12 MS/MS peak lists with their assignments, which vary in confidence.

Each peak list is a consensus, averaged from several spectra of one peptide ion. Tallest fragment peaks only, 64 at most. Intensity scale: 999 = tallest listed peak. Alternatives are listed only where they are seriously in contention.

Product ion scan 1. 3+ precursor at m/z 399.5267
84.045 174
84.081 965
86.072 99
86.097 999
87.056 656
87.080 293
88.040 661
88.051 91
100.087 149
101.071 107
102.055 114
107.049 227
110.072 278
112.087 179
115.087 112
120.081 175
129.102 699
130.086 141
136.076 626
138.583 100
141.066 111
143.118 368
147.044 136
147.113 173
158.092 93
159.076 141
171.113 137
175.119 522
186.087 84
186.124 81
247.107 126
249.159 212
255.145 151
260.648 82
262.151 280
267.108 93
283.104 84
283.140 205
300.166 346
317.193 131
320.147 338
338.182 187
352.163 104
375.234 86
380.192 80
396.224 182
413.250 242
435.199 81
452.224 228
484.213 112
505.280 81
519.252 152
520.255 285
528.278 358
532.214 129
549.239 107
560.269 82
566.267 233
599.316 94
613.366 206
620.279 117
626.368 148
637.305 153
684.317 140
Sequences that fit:
1. KGNLDANNY[+31.9898]R 80%
2. KGNIDANNY[+31.9898]R 15%
Annotated peaks (top candidate):
| m/z | ion |
|---|---|
| 84.081 | imm K-NH3 |
| 86.097 | imm L/I |
| 87.056 | imm N |
| 88.040 | imm D |
| 112.087 | imm R-NH3 |
| 136.076 | imm Y |
| 158.092 | y1-NH3 |
| 175.119 | y1 |
| 186.124 | b2 |
| 283.140 | b3-NH3 |
| 300.166 | b3 |
| 352.163 | y2-H2O |
| 396.224 | b4-NH3 |
| 413.250 | b4 |
| 484.213 | y3 |
| 528.278 | b5 |
| 599.316 | b6 |

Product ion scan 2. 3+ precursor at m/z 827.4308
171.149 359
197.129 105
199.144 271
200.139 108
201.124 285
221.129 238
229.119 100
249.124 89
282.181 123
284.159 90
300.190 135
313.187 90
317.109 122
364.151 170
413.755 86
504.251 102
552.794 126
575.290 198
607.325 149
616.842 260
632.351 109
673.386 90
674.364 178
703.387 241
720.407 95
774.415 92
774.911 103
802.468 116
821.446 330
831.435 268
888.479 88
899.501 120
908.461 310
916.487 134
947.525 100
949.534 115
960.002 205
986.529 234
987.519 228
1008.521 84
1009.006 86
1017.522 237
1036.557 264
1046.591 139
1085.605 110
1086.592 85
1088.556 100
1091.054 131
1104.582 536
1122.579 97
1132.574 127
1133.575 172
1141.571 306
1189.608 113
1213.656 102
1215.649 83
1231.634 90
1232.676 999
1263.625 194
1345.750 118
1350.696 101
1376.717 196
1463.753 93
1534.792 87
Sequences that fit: no reliable match

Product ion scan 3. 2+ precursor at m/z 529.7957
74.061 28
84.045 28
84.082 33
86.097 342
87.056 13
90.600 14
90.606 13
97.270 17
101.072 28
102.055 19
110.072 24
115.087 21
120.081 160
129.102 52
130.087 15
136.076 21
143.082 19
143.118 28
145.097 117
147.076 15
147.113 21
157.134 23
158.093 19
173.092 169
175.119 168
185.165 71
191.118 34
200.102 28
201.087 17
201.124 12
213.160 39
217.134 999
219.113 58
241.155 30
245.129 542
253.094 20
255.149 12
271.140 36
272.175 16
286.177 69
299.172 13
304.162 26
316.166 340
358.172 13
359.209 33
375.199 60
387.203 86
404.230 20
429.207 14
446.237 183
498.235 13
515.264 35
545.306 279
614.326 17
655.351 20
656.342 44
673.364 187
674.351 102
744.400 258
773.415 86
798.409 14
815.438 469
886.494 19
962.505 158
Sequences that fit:
1. TAIVEGLAQ[+0.9840]R 99%
Annotated peaks:
| m/z | ion |
|---|---|
| 74.061 | a1 |
| 84.045 | imm E-H2O |
| 86.097 | imm L/I |
| 102.055 | imm E |
| 145.097 | a2 |
| 158.093 | y1-NH3 |
| 173.092 | b2 |
| 175.119 | y1 |
| 286.177 | b3 |
| 304.162 | y2 |
| 358.172 | y3-NH3 |
| 375.199 | y3 |
| 545.306 | y5 |
| 656.342 | y6-H2O |
| 674.351 | y6 |
| 773.415 | y7 |
| 886.494 | y8 |

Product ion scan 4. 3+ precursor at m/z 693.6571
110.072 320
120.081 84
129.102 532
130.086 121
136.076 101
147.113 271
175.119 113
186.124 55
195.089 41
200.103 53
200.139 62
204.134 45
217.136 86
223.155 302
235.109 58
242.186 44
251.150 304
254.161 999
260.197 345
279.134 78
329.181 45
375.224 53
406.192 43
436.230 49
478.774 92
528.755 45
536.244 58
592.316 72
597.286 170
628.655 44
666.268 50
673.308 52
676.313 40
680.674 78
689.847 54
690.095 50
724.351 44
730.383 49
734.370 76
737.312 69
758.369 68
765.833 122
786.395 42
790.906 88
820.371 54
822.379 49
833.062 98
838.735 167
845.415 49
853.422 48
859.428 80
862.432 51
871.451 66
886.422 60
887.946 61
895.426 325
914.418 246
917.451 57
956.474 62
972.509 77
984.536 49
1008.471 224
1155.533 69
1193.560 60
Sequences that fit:
1. HLPEATHHF[+0.9840]PEDYITDR 90%
Annotated peaks:
| m/z | ion |
|---|---|
| 110.072 | imm H |
| 120.081 | imm F |
| 136.076 | imm Y |
| 175.119 | y1 |
| 223.155 | a2 |
| 251.150 | b2 |
| 536.244 | b9++ |
| 673.308 | int(PEATHH) |
| 786.395 | b7 |
| 886.422 | b15-H2O++ |
| 895.426 | b15++ |
| 1008.471 | y8 |

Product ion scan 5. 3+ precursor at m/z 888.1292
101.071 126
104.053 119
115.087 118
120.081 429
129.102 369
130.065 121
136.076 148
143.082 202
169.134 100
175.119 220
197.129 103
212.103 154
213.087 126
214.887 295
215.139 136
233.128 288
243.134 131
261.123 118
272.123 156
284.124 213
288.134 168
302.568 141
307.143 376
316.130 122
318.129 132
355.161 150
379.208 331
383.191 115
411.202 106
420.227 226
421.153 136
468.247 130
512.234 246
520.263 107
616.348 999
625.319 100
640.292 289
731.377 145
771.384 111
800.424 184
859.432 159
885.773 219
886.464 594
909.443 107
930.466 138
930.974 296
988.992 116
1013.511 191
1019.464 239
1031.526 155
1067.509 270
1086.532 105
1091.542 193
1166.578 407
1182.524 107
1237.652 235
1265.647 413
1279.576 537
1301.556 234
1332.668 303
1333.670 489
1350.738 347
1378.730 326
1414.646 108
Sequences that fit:
1. AAEKLVQQGFVVLPYC[+57.0215]GADPVLC[+57.0215]K 90%
Annotated peaks:
| m/z | ion |
|---|---|
| 101.071 | imm Q |
| 115.087 | a2 |
| 120.081 | imm F |
| 129.102 | y1-H2O |
| 136.076 | imm Y |
| 143.082 | b2 |
| 272.123 | b3 |
| 284.124 | int(ADP) |
| 307.143 | y2 |
| 383.191 | b4-NH3 |
| 420.227 | y3 |
| 421.153 | int(PYC[+57.0215]) |
| 616.348 | y5 |
| 640.292 | y11++ |
| 731.377 | y6 |
| 859.432 | y8 |
| 1019.464 | y9 |
| 1182.524 | y10 |
| 1279.576 | y11 |

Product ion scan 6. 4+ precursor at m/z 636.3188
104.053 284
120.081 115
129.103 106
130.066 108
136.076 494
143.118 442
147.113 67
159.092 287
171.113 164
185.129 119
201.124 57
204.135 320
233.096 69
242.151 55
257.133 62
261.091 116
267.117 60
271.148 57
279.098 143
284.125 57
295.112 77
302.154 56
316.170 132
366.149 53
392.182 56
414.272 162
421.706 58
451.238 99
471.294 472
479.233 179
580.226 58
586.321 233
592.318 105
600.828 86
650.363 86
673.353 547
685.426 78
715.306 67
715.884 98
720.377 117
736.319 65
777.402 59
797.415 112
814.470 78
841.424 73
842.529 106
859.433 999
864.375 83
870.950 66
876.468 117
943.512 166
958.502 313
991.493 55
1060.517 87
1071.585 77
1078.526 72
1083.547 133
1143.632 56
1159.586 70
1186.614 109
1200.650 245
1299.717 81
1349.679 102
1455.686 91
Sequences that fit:
1. LAMYIQGVDSVYDLVW[+15.9949]SDGPLGK 80%
2. LAM[+15.9949]YIQGVDSVYDLVWSDGPLGK 15%
Annotated peaks (top candidate):
| m/z | ion |
|---|---|
| 104.053 | imm M |
| 129.103 | y1-H2O |
| 136.076 | imm Y |
| 143.118 | int(LG-CO) |
| 147.113 | y1 |
| 159.092 | imm W |
| 171.113 | int(LG) |
| 185.129 | b2 |
| 204.135 | y2 |
| 242.151 | int(IQ) |
| 267.117 | int(MY-CO) |
| 279.098 | int(YD) |
| 295.112 | int(MY) |
| 302.154 | int(VW[+15.9949]) |
| 316.170 | b3 |
| 366.149 | int(AMY) |
| 392.182 | int(YDL) |
| 414.272 | y4 |
| 451.238 | a4 |
| 471.294 | y5 |
| 479.233 | b4 |
| 586.321 | y6 |
| 592.318 | b5 |
| 673.353 | y7 |
| 720.377 | b6 |
| 777.402 | b7 |
| 859.433 | b8-NH3 |
| 876.468 | b8 |
| 991.493 | b9 |
| 1060.517 | b10-H2O |
| 1078.526 | b10 |
| 1159.586 | b11-H2O |
| 1455.686 | b13 |

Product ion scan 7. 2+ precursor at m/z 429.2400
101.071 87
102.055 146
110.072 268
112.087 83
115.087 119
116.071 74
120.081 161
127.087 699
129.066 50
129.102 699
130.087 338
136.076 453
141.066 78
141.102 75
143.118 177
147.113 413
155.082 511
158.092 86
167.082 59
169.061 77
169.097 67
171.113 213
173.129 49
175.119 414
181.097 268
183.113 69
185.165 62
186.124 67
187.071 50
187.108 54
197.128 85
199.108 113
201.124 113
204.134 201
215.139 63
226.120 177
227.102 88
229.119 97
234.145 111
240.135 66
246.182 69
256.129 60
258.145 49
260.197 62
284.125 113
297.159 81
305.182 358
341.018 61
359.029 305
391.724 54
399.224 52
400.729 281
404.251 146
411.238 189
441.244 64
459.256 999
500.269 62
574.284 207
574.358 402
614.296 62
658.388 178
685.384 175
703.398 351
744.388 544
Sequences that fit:
1. GPEGLVTGK 99%
Annotated peaks:
| m/z | ion |
|---|---|
| 102.055 | imm E |
| 127.087 | a2 |
| 129.102 | y1-H2O |
| 130.087 | y1-NH3 |
| 147.113 | y1 |
| 155.082 | b2 |
| 186.124 | y2-H2O |
| 187.108 | y2-NH3 |
| 204.134 | y2 |
| 240.135 | int(VTG-H2O) |
| 256.129 | a3 |
| 258.145 | int(VTG) |
| 284.125 | b3 |
| 305.182 | y3 |
| 391.724 | y8-H2O++ |
| 399.224 | int(EGLV) |
| 400.729 | y8++ |
| 404.251 | y4 |
| 574.358 | y6 |
| 685.384 | y7-H2O |
| 703.398 | y7 |

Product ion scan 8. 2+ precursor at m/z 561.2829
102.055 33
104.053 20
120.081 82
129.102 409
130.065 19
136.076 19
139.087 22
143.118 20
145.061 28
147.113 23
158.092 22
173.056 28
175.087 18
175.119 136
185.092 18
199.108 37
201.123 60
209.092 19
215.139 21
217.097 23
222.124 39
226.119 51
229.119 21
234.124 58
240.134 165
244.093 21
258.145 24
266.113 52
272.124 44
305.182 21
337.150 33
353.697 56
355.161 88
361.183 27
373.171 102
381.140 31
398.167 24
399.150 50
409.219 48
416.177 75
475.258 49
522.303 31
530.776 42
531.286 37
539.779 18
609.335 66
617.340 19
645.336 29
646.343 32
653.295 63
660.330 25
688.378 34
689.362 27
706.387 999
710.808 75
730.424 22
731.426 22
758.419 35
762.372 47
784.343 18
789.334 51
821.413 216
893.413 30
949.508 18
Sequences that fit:
1. [+43.0058]-EKDPSLSFR 99%
Annotated peaks:
| m/z | ion |
|---|---|
| 102.055 | imm E |
| 120.081 | imm F |
| 145.061 | a1 |
| 158.092 | y1-NH3 |
| 173.056 | b1 |
| 175.119 | y1 |
| 185.092 | int(PS) |
| 201.123 | int(SL) |
| 353.697 | y6++ |
| 398.167 | b3-H2O |
| 399.150 | b3-NH3 |
| 409.219 | y3 |
| 416.177 | b3 |
| 475.258 | y8++ |
| 522.303 | y4 |
| 609.335 | y5 |
| 688.378 | y6-H2O |
| 689.362 | y6-NH3 |
| 706.387 | y6 |
| 821.413 | y7 |
| 949.508 | y8 |

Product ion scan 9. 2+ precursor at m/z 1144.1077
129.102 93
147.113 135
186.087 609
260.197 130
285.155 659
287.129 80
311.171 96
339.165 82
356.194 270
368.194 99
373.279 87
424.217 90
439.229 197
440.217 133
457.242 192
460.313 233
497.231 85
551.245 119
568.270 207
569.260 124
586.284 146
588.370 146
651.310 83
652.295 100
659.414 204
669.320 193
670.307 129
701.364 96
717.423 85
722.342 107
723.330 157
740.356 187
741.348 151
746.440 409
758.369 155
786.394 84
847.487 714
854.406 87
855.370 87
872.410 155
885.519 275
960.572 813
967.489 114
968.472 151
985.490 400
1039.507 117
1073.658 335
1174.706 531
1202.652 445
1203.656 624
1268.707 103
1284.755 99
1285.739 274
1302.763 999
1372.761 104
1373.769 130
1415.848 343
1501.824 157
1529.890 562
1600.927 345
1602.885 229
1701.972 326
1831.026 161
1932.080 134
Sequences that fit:
1. VWLSAQTGAGIPQ[+0.9840]LFQALTER 30%
2. VWLSAQTGAGIPQLFQ[+0.9840]ALTER 30%
3. HLRETGVAFTSTQAARDWLK 5%
Annotated peaks (top candidate):
| m/z | ion |
|---|---|
| 1203.656 | y10 |
| 1373.769 | y12 |
| 1501.824 | y14 |
| 1602.885 | y15 |

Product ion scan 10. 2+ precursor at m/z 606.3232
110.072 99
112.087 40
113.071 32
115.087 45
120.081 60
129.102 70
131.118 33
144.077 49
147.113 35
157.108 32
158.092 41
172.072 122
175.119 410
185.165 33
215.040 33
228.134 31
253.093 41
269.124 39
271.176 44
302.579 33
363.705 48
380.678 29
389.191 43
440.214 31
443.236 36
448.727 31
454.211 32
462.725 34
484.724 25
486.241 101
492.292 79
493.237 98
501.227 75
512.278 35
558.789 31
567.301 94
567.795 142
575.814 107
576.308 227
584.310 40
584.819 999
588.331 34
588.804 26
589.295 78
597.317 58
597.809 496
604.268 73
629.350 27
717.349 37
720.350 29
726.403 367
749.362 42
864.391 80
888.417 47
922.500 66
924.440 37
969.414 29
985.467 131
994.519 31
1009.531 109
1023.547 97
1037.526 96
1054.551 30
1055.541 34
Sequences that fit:
1. [+43.0058]-QTGRPHGFLR 99%
Annotated peaks:
| m/z | ion |
|---|---|
| 110.072 | imm H |
| 112.087 | imm R-NH3 |
| 120.081 | imm F |
| 144.077 | a1 |
| 157.108 | y1-H2O |
| 158.092 | y1-NH3 |
| 172.072 | b1 |
| 175.119 | y1 |
| 271.176 | y2-NH3 |
| 363.705 | y6++ |
| 380.678 | b7-NH3++ |
| 389.191 | b7++ |
| 454.211 | b8-NH3++ |
| 462.725 | b8++ |
| 486.241 | b4 |
| 492.292 | y4 |
| 512.278 | y9-NH3++ |
| 597.317 | parent-H2O++ |
| 597.809 | parent-NH3++ |
| 629.350 | y5 |
| 720.350 | b6 |
| 726.403 | y6 |
| 922.500 | y8-NH3 |
| 924.440 | b8 |
| 1009.531 | a9 |
| 1023.547 | y9-NH3 |
| 1037.526 | b9 |

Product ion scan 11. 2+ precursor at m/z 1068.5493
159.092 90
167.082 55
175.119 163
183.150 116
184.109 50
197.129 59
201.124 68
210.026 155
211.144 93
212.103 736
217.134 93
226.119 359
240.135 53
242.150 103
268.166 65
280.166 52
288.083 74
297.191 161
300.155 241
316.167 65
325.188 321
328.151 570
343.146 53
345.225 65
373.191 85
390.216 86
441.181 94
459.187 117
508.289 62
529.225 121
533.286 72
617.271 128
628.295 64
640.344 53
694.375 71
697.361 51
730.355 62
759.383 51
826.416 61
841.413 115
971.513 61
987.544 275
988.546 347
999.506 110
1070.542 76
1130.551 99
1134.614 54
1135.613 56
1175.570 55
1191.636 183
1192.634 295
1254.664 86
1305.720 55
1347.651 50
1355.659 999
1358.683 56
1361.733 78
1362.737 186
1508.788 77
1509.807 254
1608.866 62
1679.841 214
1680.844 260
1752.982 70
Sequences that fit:
1. DGDLGAVFGIGFPPFLGGPFR 45%
2. DGDIGAVFGIGFPPFLGGPFR 45%
Annotated peaks (top candidate):
| m/z | ion |
|---|---|
| 175.119 | y1 |
| 288.083 | b3 |
| 529.225 | b6 |
| 533.286 | y5 |
| 628.295 | b7 |
| 987.544 | y9 |
| 1134.614 | y10 |
| 1135.613 | y10 M+1 |
| 1191.636 | y11 |
| 1361.733 | y13 |
| 1508.788 | y14 |

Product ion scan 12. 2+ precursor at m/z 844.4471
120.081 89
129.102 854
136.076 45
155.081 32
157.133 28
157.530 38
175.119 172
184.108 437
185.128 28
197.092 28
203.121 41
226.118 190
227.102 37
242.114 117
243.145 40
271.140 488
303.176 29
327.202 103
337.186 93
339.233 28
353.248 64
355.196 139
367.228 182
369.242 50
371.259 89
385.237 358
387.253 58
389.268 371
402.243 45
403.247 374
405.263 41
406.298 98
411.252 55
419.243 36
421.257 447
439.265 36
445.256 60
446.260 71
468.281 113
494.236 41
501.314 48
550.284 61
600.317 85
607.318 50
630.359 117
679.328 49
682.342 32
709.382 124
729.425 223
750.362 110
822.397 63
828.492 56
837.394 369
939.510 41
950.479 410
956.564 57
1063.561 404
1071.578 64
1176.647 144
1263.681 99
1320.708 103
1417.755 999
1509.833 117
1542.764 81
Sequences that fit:
1. [+57.0215]-VNPGSIILSAEMMLR 99%
Annotated peaks:
| m/z | ion |
|---|---|
| 129.102 | a1 |
| 155.081 | int(PG) |
| 175.119 | y1 |
| 242.114 | int(PGS) |
| 243.145 | a2 |
| 271.140 | b2 |
| 355.196 | int(PGSI) |
| 419.243 | y3 |
| 468.281 | int(PGSII) |
| 494.236 | b5-H2O |
| 550.284 | y4 |
| 607.318 | b6-H2O |
| 679.328 | y5 |
| 709.382 | y13++ |
| 750.362 | y6 |
| 837.394 | y7 |
| 950.479 | y8 |
| 1063.561 | y9 |
| 1176.647 | y10 |
| 1263.681 | y11 |
| 1320.708 | y12 |
| 1417.755 | y13 |

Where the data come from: Derived from Escherichia coli. Fragmentation type: HCD.